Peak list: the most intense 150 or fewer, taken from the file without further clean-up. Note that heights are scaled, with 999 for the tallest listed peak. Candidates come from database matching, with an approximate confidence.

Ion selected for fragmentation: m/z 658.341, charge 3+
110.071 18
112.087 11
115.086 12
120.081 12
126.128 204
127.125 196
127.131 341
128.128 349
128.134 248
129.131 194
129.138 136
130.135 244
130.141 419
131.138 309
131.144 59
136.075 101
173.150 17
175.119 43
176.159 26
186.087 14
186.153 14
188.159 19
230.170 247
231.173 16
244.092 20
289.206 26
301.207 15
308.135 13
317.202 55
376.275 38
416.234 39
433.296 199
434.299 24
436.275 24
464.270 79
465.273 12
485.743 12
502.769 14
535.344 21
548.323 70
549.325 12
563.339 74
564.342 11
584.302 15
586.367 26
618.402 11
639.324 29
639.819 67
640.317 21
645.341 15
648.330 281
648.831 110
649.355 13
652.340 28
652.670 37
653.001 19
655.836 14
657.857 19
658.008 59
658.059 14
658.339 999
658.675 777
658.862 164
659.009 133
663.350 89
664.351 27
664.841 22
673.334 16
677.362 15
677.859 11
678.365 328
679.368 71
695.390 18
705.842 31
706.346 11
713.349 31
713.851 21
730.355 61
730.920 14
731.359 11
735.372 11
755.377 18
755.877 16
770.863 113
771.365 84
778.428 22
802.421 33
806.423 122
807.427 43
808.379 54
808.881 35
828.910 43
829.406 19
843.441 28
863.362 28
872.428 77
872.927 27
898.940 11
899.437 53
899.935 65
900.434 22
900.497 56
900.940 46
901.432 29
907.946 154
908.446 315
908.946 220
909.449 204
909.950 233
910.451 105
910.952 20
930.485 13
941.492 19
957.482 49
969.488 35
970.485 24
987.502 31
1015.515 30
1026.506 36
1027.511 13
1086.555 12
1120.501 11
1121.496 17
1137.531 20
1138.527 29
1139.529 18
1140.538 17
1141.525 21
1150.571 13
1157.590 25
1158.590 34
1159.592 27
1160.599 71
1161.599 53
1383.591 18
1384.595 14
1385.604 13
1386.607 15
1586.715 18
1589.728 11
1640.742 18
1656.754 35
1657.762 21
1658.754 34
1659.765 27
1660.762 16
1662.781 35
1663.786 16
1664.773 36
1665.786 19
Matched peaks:
* 112.087 = immonium R-17
* 120.081 = immonium F
* 126.128 = reporter
* 127.125 = reporter
* 127.131 = reporter
* 128.128 = reporter
* 128.134 = reporter
* 129.131 = reporter
* 129.138 = reporter
* 130.135 = reporter
* 130.141 = reporter
* 131.138 = reporter
* 131.144 = reporter
* 136.075 = immonium Y
* 186.087 = internal GQ
* 230.170 = whole tag
* 231.173 = whole tag isotope
* 244.092 = internal DQ
* 289.206 = a1
* 317.202 = b1
* 376.275 = y1
* 433.296 = y2
* 434.299 = y2 isotope
* 436.275 = a2
* 464.270 = b2
* 465.273 = b2 isotope
* 502.769 = y7^2
* 535.344 = a3
* 548.323 = y3
* 549.325 = y3 isotope
* 563.339 = b3
* 564.342 = b3 isotope
* 584.302 = y8^2
* 639.324 = y9-18^2
* 639.819 = y9-17^2
* 640.317 = y9-17^2 isotope
* 645.341 = y4-18
* 648.330 = y9^2
* 648.831 = y9^2 isotope
* 652.340 = parent-18^3
* 652.670 = parent-17^3
* 653.001 = parent-17^3 isotope
* 655.836 = b9^2
* 658.339 = parent^3
* 658.675 = parent^3 isotope
* 659.009 = parent^3 2nd isotope
* 663.350 = y4
* 664.351 = y4 isotope
* 678.365 = b4
* 679.368 = b4 isotope
* 705.842 = y10^2
* 706.346 = y10^2 isotope
* 713.349 = b10^2
* 713.851 = b10^2 isotope
* 755.377 = y11^2
* 755.877 = y11^2 isotope
* 770.863 = b11^2
* 771.365 = b11^2 isotope
* 778.428 = a5
* 802.421 = y5-17
* 806.423 = b5
* 807.427 = b5 isotope
* 828.910 = y12^2
* 829.406 = y12^2 isotope
* 930.485 = y6-17
* 941.492 = a6
* 969.488 = b6
* 970.485 = b6 isotope
* 987.502 = y7-17
* 1026.506 = b7
* 1027.511 = b7 isotope
* 1137.531 = b8-17
* 1150.571 = y8-17
Assignment: [TMT6plex]-SFVDQYGQRDDGK[TMT6plex] (confident)
PTMs: a TMT 6/10/11-plex tag on the N-terminus and a TMT 6/10/11-plex tag on K13 | Formula: C80[13C]8H135N21[15N]2O28 | Calculated monoisotopic mass: 1972.0056 Da | Explained intensity: 70% | Bond coverage: 11 of 12 | Taxon: Mus musculus | Observed mass: 1972.001 Da | Residues whose order the peaks leave open: Q8-R9

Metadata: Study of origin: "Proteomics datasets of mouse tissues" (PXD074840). Species sampled: Mus musculus. The enzyme used for digestion was trypsin. The measurements used Orbitrap Exploris 240 as the mass spectrometer and HCD for fragmentation.